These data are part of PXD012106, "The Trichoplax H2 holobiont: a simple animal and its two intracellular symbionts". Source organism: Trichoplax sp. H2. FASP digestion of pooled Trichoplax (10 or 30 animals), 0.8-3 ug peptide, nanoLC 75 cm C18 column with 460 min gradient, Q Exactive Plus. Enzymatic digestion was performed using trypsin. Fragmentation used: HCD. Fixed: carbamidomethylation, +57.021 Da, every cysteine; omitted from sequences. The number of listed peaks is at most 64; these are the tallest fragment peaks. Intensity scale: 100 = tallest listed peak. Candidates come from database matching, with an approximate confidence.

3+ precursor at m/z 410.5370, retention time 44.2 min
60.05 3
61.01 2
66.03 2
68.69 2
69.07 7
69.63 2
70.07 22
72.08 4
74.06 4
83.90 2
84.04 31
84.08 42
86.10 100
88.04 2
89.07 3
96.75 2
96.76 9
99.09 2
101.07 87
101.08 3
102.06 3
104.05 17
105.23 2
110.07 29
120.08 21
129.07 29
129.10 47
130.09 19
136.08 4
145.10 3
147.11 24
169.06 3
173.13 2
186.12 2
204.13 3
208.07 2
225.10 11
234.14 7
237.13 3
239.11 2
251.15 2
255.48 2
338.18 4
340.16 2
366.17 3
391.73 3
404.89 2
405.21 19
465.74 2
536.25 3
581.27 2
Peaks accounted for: {"y(1)": 147.11, "y(1)^2": 74.06, "y(2)": 204.13, "y(5)": 405.21, "y(6)": 536.25, "b(2)": 237.13, "b(3)": 366.17, "b(5)": 581.27, "y(1)-18": 129.10, "y(1)-17": 130.09, "y(2)-18": 186.12, "a(3)": 338.18, "immonium S": 60.05, "immonium V": 72.08, "immonium E-18": 84.04, "immonium K-17": 84.08, "immonium L/I": 86.10, "immonium Q": 101.07, "immonium E": 102.06, "immonium M": 104.05, "immonium H": 110.07}
First choice: VHESQIMGGSGK - very strong
Formula: C50H84N16O18S; Theoretical neutral mass: 1228.5870 Da; Precursor error: +1.7 ppm; Bond coverage: 7 of 11; Observed mass: 1228.589 Da